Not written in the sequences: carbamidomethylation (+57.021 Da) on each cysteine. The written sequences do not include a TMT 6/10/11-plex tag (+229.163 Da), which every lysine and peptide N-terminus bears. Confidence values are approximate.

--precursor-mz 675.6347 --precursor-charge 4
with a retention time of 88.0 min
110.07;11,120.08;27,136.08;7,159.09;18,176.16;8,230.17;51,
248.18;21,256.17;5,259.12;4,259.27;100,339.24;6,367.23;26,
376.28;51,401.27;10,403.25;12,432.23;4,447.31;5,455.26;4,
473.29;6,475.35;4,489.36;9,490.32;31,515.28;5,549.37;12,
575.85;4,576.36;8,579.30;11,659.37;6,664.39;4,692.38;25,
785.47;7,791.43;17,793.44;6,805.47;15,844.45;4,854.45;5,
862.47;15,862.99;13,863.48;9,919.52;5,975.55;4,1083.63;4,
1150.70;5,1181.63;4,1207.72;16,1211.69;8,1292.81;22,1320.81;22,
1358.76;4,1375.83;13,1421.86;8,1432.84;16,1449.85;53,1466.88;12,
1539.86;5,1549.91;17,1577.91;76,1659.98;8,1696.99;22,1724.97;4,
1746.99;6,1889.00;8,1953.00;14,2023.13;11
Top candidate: HPLTDKGIEQFLADWNK (secure)
Elemental formula: C116[13C]12H198N27[15N]3O33; Monoisotopic mass: 2698.5051 Da; Matched intensity: 59%; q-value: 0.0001; From protein: Transaldolase (tal, P19669); Location: 196-212; Protein's organism: Bacillus subtilis; Neutral mass: 2698.510 Da; Order not shown by the fragments: P2-D5, D14-W15
Peak identities:
110.07 immonium H
120.08 immonium F
159.09 immonium W
230.17 whole tag
339.24 a1
367.23 b1
376.28 y1
403.25 b7+++
473.29 y2-NH3
490.32 y2
549.37 a3
575.85 b6++
659.37 y3-NH3
791.43 y4
793.44 b5
844.45 y5-H2O
862.47 y5
862.99 b11++
975.55 y6
1150.70 b6
1207.72 b7
1292.81 a8
1320.81 b8
1421.86 a9
1449.85 b9
1549.91 a10
1577.91 b10
1696.99 a11
1724.97 b11

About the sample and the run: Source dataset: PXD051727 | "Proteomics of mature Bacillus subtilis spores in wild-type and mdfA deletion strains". The biological source of the sample is Bacillus subtilis PY79. Sample details: strain: PY79; material: mature spores; extract: high pH reversed-phase peptide fraction; fraction: 6. Peptides were generated by digestion with trypsin. The instrument was Orbitrap Fusion.